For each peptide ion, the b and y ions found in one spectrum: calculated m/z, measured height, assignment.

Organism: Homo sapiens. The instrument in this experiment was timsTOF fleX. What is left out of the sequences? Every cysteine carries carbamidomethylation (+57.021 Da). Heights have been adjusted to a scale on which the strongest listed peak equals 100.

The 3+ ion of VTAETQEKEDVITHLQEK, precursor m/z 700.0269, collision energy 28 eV
404.214 ... 46.48 = y3
434.748 ... 34.50 = y7++
484.282 ... 54.93 = y8++
615.796 ... 32.40 = b11++
654.357 ... 34.50 = y5
913.960 ... 100.00 = y15++
949.479 ... 54.93 = y16++
1000.003 ... 52.10 = y17++
1343.669 ... 28.17 = b12

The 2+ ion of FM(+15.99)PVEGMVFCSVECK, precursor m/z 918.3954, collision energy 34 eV
295.111 ... 68.65 = b2
491.232 ... 100.00 = b4
535.254 ... 97.61 = y4
620.275 ... 50.59 = b5
677.296 ... 43.38 = b6
782.317 ... 79.54 = y6
808.337 ... 21.69 = b7
907.405 ... 10.85 = b8
929.386 ... 43.38 = y7
1028.454 ... 36.13 = y8
1054.474 ... 59.03 = b9
1159.495 ... 43.38 = y9
1216.516 ... 36.13 = y10
1541.680 ... 71.09 = y13

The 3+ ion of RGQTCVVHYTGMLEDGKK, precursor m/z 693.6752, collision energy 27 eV
401.205 ... 100.00 = b7++
601.790 ... 43.58 = b10++
639.811 ... 68.36 = y11++
801.404 ... 52.15 = b7
816.885 ... 44.43 = b14++
874.398 ... 8.54 = b15++
938.463 ... 18.80 = b8
978.492 ... 37.60 = y9
1101.526 ... 41.02 = b9
1141.556 ... 71.78 = y10

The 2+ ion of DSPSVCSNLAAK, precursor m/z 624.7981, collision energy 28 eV
289.187 ... 100.00 = y3
402.271 ... 56.20 = y4
603.346 ... 84.77 = y6
646.250 ... 51.42 = b6
763.377 ... 52.39 = y7
862.445 ... 87.60 = y8
949.477 ... 30.47 = y9
1031.446 ... 30.47 = b10

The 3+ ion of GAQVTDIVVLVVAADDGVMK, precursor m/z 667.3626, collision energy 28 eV
278.153 ... 47.83 = y2
457.241 ... 68.70 = b5
549.270 ... 79.15 = y5
664.297 ... 100.00 = y6
685.352 ... 33.91 = b7
735.334 ... 8.70 = y7
784.420 ... 35.64 = b8
806.371 ... 50.44 = y8
883.488 ... 22.61 = b9
905.440 ... 27.83 = y9
996.572 ... 48.71 = b10
1004.508 ... 66.94 = y10
1095.641 ... 43.48 = b11

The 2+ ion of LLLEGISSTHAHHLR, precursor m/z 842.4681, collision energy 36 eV
526.324 ... 34.79 = b5
639.408 ... 56.54 = b6
726.440 ... 44.56 = b7
813.472 ... 11.96 = b8
871.465 ... 45.65 = y7
958.497 ... 30.44 = y8
1045.529 ... 100.00 = y9
1158.613 ... 29.35 = y10
1215.634 ... 54.35 = y11

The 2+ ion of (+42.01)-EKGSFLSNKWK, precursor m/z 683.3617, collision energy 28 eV
357.177 ... 78.37 = b3
444.209 ... 49.49 = b4
575.330 ... 46.39 = y4
591.277 ... 52.59 = b5
662.362 ... 47.41 = y5
704.361 ... 100.00 = b6
775.446 ... 87.65 = y6
791.393 ... 10.31 = b7
922.515 ... 47.41 = y7
1009.547 ... 28.86 = y8

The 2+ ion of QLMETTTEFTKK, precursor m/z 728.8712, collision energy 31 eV
376.255 ... 52.78 = y3
502.233 ... 23.61 = b4
523.324 ... 12.50 = y4
652.366 ... 42.36 = y5
753.414 ... 22.91 = y6
854.462 ... 38.18 = y7
934.419 ... 63.18 = b8
955.509 ... 100.00 = y8
1084.552 ... 35.42 = y9
1215.593 ... 26.39 = y10

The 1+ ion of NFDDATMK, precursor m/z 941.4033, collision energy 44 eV
379.201 ... 56.84 = y3
450.238 ... 61.04 = y4
492.173 ... 91.60 = b4
563.210 ... 100.00 = b5
565.265 ... 79.98 = y5
664.257 ... 27.37 = b6
680.292 ... 67.38 = y6
795.298 ... 38.94 = b7
827.360 ... 37.89 = y7

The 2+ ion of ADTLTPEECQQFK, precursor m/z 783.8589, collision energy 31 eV
288.119 ... 10.24 = b3
294.181 ... 11.65 = y2
401.203 ... 39.99 = b4
422.240 ... 7.09 = y3
502.251 ... 86.47 = b5
550.298 ... 12.13 = y4
599.304 ... 6.62 = b6
710.329 ... 11.02 = y5
728.346 ... 8.98 = b7
839.372 ... 26.93 = y6
857.389 ... 3.62 = b8
968.414 ... 17.00 = y7
1017.419 ... 3.31 = b9
1065.467 ... 100.00 = y8
1145.478 ... 5.20 = b10
1166.515 ... 24.41 = y9
1273.536 ... 6.93 = b11
1279.599 ... 8.98 = y10
1420.605 ... 2.84 = b12

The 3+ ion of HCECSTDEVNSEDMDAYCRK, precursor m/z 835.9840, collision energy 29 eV
559.698 ... 64.99 = b9++
775.250 ... 31.01 = b6
1019.319 ... 50.00 = b8
1104.927 ... 100.00 = y18++
1118.388 ... 66.99 = b9
1274.514 ... 83.01 = y10

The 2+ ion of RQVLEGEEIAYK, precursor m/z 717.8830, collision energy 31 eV
310.176 ... 43.55 = y2
623.340 ... 20.17 = y5
626.362 ... 69.34 = b5
683.383 ... 15.32 = b6
812.426 ... 16.93 = b7
941.469 ... 100.00 = b8
1054.553 ... 41.94 = b9
1125.590 ... 36.28 = b10
1288.653 ... 29.03 = b11

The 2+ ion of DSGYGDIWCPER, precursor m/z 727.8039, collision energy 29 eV
401.214 ... 100.00 = y3
423.151 ... 60.79 = b4
561.245 ... 47.29 = y4
595.199 ... 63.53 = b6
708.284 ... 51.37 = b7
747.324 ... 45.26 = y5
860.408 ... 31.76 = y6
894.363 ... 8.78 = b8
975.435 ... 32.42 = y7
1032.457 ... 20.95 = y8
1054.393 ... 38.53 = b9
1252.542 ... 71.63 = y10

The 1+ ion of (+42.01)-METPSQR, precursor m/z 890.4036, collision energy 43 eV
390.210 ... 62.70 = y3
487.262 ... 100.00 = y4
588.310 ... 88.04 = y5
716.292 ... 59.72 = b6
717.353 ... 39.55 = y6